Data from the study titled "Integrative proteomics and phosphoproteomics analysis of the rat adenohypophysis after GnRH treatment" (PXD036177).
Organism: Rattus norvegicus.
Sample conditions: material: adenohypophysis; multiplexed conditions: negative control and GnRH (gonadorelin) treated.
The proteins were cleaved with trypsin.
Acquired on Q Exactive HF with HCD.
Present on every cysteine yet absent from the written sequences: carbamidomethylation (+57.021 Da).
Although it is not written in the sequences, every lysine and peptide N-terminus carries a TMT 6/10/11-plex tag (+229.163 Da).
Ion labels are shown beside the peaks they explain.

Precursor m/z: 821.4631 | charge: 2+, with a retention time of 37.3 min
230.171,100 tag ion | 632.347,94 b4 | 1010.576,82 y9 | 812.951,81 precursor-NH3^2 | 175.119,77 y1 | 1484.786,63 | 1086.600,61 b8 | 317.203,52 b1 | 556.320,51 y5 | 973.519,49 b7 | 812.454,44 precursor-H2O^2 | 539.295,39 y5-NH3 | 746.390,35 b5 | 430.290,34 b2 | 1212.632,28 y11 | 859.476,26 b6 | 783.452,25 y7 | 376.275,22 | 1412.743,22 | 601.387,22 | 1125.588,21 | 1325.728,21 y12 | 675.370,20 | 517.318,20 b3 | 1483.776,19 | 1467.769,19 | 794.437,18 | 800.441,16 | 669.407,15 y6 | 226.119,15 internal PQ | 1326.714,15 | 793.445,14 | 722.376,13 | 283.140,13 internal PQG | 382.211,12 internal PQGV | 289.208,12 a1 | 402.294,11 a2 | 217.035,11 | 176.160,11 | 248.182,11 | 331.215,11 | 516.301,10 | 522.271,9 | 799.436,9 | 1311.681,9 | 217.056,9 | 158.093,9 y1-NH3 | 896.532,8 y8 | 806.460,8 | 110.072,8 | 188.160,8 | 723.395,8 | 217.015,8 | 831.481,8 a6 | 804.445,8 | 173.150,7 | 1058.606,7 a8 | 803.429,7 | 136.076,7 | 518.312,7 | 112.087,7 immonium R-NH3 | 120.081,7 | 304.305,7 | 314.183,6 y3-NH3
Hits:
1) SLSDNINLPQGVR (99%)
Formula: C67[13C]4H121N20[15N]O23 | Precursor error: +4.1 ppm | Intensity explained: 69% | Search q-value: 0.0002 | Source protein: RCG23159, isoform CRA_a (Dcx, A6KG86) | Location: 90-102 | Stretches of unproven order: P9-V12